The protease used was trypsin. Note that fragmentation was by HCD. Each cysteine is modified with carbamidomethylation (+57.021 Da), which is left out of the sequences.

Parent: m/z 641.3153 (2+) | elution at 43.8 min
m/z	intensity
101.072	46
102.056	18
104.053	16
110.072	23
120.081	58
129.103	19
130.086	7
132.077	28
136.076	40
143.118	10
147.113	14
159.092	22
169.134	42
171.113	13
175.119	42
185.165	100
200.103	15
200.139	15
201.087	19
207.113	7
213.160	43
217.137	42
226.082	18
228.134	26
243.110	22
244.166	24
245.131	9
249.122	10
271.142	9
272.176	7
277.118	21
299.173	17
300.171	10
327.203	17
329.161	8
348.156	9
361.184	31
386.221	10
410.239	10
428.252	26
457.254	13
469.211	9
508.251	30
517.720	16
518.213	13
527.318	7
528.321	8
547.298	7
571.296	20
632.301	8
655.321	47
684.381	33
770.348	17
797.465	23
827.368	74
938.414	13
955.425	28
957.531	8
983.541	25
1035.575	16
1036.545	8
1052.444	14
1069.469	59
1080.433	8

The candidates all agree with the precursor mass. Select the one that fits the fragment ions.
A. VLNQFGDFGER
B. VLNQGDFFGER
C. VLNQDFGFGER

Candidate B: VLNQGDFFGER.

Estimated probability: 99%
Labelled peaks: y1 = 175.12; y3 = 361.18; y4 = 508.25; y5 = 655.32; y6 = 770.35; y7 = 827.37; y8 = 955.43; y9 = 1069.47; b2 = 213.16; b3 = 327.20; y8-H2O++ = 469.21; y9-NH3 = 1052.44; a2 = 185.17; LN-CO internal = 200.14; LN internal = 228.13; NQ internal = 243.11; Q immonium = 101.07; E immonium = 102.06; F immonium = 120.08